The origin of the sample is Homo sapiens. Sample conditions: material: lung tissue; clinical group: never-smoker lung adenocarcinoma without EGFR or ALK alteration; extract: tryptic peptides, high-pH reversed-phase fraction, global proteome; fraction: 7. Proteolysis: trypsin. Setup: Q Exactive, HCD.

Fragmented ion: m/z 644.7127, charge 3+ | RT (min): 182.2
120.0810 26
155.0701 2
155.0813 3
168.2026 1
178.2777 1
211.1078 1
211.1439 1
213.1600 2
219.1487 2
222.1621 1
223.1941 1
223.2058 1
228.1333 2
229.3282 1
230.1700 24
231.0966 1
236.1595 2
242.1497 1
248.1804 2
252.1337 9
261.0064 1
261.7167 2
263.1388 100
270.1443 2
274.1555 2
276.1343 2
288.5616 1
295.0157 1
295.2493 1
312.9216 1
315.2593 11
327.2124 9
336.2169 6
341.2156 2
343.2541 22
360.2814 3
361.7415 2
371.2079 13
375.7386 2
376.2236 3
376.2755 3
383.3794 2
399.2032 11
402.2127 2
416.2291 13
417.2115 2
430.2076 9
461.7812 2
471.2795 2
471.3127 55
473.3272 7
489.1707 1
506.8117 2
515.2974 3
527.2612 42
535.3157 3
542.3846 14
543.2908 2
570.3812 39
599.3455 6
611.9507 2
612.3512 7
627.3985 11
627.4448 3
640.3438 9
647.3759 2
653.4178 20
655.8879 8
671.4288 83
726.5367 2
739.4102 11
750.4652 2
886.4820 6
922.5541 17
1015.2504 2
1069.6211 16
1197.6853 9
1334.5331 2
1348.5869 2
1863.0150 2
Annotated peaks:
- y2+, 263.1388
- y3+, 376.2236
- b1+, 343.2541
- b2+, 471.3127
- b3+, 570.3812
- b4+, 671.4288
- b7+, 922.5541
- b8+, 1069.6211
- b9+, 1197.6853
- b4-H2O+, 653.4178
- b5-H2O+, 750.4652
- a1+, 315.2593
- a3+, 542.3846
- int(PG), 155.0813
- int(LP), 211.1439
- int(LV), 213.1600
- int(QV), 228.1333
- int(QL), 242.1497
- int(PPG), 252.1337
- int(FQ), 276.1343
- int(QLV), 341.2156
- int(PPGF), 399.2032
- int(PGFQ), 430.2076
- int(PPGFQ), 527.2612
- int(PGFQL), 543.2908
- int(PPGFQL), 640.3438
- immonium F, 120.0810
- whole tag, 230.1700
Top hit: [TMT6plex]-IQVTPPGFQLVFLPF, very high, 99%
Modified residues: a TMT 6/10/11-plex tag on the N-terminus; Elemental formula: C94[13C]4H147N18[15N]O21; Theoretical neutral mass: 1931.1123 Da; Precursor error: +2.0 ppm; Backbone bonds with an ion: 9 of 14; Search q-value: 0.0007; From protein: X-ray repair cross-complementing protein 6 (XRCC6, P12956); Position in protein: 425-439; Protein's organism: Homo sapiens; Termini: one end was not made by the enzyme; Residues the ladder does not order: P5-G7, L10-F12, P14-F15